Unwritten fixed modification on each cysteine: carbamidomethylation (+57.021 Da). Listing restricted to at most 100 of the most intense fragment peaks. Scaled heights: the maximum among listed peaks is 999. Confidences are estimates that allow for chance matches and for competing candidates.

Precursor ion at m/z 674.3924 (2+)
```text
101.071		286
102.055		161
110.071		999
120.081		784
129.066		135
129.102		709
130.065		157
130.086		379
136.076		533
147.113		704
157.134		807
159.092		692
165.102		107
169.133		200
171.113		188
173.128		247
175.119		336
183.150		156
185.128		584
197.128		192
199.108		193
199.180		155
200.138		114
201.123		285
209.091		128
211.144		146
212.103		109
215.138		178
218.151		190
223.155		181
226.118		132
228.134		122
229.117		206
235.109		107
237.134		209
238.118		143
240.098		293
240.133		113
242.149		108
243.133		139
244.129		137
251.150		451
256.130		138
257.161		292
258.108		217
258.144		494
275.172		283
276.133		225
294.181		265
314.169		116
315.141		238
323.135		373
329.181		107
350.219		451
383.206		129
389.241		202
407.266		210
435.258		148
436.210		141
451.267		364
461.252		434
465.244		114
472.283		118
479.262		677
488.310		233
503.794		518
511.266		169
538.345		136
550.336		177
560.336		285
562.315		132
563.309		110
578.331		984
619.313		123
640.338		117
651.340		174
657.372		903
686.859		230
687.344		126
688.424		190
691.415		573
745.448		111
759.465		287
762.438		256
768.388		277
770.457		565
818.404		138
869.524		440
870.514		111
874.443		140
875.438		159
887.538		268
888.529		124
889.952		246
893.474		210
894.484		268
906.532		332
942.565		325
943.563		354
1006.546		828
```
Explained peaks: 147.113 -> y1 +K, 275.172 -> y2 +Q, 461.252 -> y3 +W, 657.372 -> y5 +PV, 770.457 -> y6 +I, 869.524 -> y7 +V, 503.794 -> y8^2 +H, 560.336 -> y9^2 +L, 229.117 -> b2 +LD, 479.262 -> b4 +LH, 578.331 -> b5 +V, 691.415 -> b6 +I, 887.538 -> b8 +PV, 129.102 -> y1-18, 130.086 -> y1-17, 257.161 -> y2-18, 258.144 -> y2-17, 201.123 -> a2, 451.267 -> a4, 550.336 -> a5, 350.219 -> internal LHV, 383.206 -> internal PVW, 465.244 -> internal DLHV, 511.266 -> internal PVWQ, 101.071 -> Q immonium, 110.071 -> H immonium, 159.092 -> W immonium
Match: LDLHVIPVWQK, probability 99%
Modifications: none | Theoretical neutral mass: 1346.7711 Da | Mass error: -0.6 ppm | Bond coverage: 8 of 10 | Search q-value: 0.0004 | Protein match: Neuroendocrine convertase 1 (PCSK1, P29120) | Observed mass: 1346.770 Da | Order taken from the database: L1-D2, P7-V8

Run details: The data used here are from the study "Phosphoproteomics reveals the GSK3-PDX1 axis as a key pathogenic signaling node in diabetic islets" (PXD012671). Species listed for the study: Homo sapiens and Mus musculus. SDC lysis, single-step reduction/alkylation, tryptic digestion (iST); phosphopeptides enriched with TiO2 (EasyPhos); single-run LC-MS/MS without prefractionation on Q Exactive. The sample: material: pancreatic islets. Proteins were digested with trypsin. Spectra were acquired by HCD fragmentation; the instrument was Q Exactive.